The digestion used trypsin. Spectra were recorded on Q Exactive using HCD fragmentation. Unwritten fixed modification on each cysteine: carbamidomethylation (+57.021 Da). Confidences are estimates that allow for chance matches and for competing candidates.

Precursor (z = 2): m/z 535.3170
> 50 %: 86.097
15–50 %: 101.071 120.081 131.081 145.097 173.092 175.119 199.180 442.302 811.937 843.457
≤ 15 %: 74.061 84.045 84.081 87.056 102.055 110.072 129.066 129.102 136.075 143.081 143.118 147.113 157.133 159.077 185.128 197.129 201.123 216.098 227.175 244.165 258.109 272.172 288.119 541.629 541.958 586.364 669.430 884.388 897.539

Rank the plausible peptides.
TADLNIPVVK
Confidence: high
Competing matches: none

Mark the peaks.
a(1) at 74.061; imm(K-NH3) at 84.081; imm(L/I) at 86.097; imm(N) at 87.056; y(1)-H2O at 129.102; a(2) at 145.097; y(1) at 147.113; b(2) at 173.092; b(3) at 288.119; y(4) at 442.302; y(6) at 669.430; y(8) at 897.539

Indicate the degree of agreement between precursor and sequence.
Since the calculated m/z is 535.3162, the error works out to +1.4 ppm.